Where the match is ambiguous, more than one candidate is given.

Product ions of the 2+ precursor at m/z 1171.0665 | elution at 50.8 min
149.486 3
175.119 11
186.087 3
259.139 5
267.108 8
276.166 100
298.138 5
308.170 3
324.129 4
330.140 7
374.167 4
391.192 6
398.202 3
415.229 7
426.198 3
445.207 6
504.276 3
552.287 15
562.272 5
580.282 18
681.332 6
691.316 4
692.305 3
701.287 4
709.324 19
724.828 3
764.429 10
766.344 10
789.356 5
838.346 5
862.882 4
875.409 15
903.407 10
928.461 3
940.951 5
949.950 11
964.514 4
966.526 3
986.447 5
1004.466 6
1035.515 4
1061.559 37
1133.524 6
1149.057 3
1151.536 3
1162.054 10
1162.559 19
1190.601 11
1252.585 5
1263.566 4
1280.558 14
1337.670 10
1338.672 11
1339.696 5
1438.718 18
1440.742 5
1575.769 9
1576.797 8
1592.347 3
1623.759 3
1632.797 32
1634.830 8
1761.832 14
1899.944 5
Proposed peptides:
* SGQGLHEGHTFEPAEFIIDTR - 0.99
Elemental formula: C103H153N29O34 | Calculated mass: 2340.1135 Da | From protein: Filamin-A (FLNA, P21333) | Residues: 2053-2073 | Species: Homo sapiens | Precursor neutral mass: 2340.118 Da
Peaks accounted for: {"y2": 276.166, "y9": 1061.559, "y14": 1632.797, "b7": 709.324, "parent-H2O²⁺ isotope": 1162.559, "y12": 1438.718, "b6": 580.282, "a6": 552.287, "a9": 875.409, "y15": 1761.832, "b12": 1280.558, "y1": 175.119, "y10": 1190.601, "y11 isotope": 1338.672, "y16²⁺": 949.950, "b9": 903.407, "b8": 766.344, "parent-H2O²⁺": 1162.054, "y6": 764.429, "y11": 1337.670, "y13": 1575.769, "internal-HE": 267.108, "b4": 330.140, "a7": 681.332, "y3": 391.192, "internal-FEPA": 445.207, "b10-H2O": 986.447, "y2-NH3": 259.139, "b15²⁺": 789.356, "y16-H2O²⁺": 940.951, "b6-H2O": 562.272, "internal-EPA": 298.138, "b7-H2O": 691.316, "internal-HEG": 324.129, "b16²⁺": 862.882, "y8": 964.514, "y3-NH3": 374.167, "b5-NH3": 426.198, "y4": 504.276, "internal-GQ": 186.087, "b14²⁺": 724.828, "internal-GLH": 308.170, "b7-NH3": 692.305}

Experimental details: This sample is of Homo sapiens origin. Experimental condition: clinical group: histologically normal; time: adult; material: monocytes; extract: basic reversed-phase peptide fractionation; method: basic reversed-phase fractionation, LTQ Orbitrap Elite; fraction: 07. The spectra were recorded with HCD fragmentation.